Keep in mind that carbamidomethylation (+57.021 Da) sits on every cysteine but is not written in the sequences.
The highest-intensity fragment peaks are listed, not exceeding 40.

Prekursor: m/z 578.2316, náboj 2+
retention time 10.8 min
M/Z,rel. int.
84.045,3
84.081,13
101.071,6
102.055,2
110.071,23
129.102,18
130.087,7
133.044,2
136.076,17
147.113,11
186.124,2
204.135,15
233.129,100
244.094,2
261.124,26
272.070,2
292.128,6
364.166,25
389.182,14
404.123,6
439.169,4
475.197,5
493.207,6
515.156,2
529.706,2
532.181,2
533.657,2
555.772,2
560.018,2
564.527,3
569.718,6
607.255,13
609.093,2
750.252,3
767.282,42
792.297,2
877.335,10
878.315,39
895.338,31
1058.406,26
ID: PYQCNECGK (99%)
Modified residues: only the fixed ones
Elemental formula: C46H70N14O17S2
Precursor error: +0.1 ppm
Explained intensity: 92%
Backbone bonds with an ion: 8 of 8
Observed mass: 1154.449 Da
Residues the ladder does not order: none
Assignments:
84.05	immonium E-H2O
84.08	immonium K-NH3
101.07	immonium Q
102.06	immonium E
129.10	y1-H2O+
130.09	y1-NH3+
133.04	immonium C(cam)
136.08	immonium Y
147.11	y1+
186.12	y2-H2O+
204.14	y2+
233.13	a2+
244.09	internal NE
261.12	b2+
292.13	internal YQ
364.17	y3+
389.18	b3+
404.12	internal CNE
439.17	y7-H2O++
475.20	y4-H2O+
493.21	y4+
529.71	y8++
532.18	b4-NH3+
569.72	precursor-NH3++
607.26	y5+
750.25	y6-NH3+
767.28	y6+
792.30	b6+
877.34	y7-H2O+
878.32	y7-NH3+
895.34	y7+
1058.41	y8+

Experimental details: The sample is from Homo sapiens. Sample conditions: strain: U2OS; treatment: hydroxyurea; time: 24 h; extract: His10-SUMO-2 conjugate purification (denaturing). Note that fragmentation was by HCD.